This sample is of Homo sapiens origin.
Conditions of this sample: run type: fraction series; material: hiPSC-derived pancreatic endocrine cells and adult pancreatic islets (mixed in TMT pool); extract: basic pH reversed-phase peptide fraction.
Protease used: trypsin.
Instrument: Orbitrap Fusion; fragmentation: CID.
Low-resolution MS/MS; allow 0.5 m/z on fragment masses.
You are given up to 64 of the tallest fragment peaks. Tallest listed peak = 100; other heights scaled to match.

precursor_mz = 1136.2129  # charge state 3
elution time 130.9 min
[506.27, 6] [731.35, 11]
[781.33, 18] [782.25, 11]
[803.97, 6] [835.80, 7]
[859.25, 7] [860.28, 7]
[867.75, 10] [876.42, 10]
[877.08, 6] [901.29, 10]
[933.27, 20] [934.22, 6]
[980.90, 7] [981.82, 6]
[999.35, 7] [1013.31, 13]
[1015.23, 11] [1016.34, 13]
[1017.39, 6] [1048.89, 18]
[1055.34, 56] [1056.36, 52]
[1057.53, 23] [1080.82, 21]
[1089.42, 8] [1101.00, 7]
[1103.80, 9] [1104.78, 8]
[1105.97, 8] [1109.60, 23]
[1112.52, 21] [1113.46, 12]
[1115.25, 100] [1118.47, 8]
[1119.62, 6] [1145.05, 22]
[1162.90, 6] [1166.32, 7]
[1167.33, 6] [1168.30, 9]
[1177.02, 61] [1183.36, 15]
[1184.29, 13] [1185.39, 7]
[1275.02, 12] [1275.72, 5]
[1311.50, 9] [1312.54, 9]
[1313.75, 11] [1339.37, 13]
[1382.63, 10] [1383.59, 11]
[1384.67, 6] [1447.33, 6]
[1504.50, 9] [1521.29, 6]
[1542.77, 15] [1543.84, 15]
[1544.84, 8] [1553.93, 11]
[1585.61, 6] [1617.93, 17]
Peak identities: 731.35 -> y6 | 859.25 -> y7 | 1055.34 -> y9 | 1183.36 -> y10 | 1311.50 -> y11 | 1382.63 -> y12 | 1542.77 -> y13 | 1313.75 -> y23++ | 506.27 -> b2 | 781.33 -> b4 | 1015.23 -> b6 | 876.42 -> b13++ | 933.27 -> b14++ | 1013.31 -> b15++ | 1048.89 -> b16++ | 1112.52 -> b17++ | 1177.02 -> b18++ | 1275.02 -> b20++ | 860.28 -> b5-H2O | 1543.84 -> b25-H2O++ | 1118.47 -> a7 | 867.75 -> b13-NH3++ or b13-H2O++ | 782.25 -> b4 isotope | 1184.29 -> y10 isotope | 1312.54 -> y11 isotope
Interpretation: [TMT6plex]-FEFQPHMGDM[Oxidation]ASQLC[Carbamidomethyl]AQQPVQSELVQR
Estimated confidence: about even
Not ruled out: [TMT6plex]-FEFQPHM[Oxidation]GDMASQLC[Carbamidomethyl]AQQPVQSELVQR - about even
The doubt is over which residue is modified.
Neutral mass: 3405.617 Da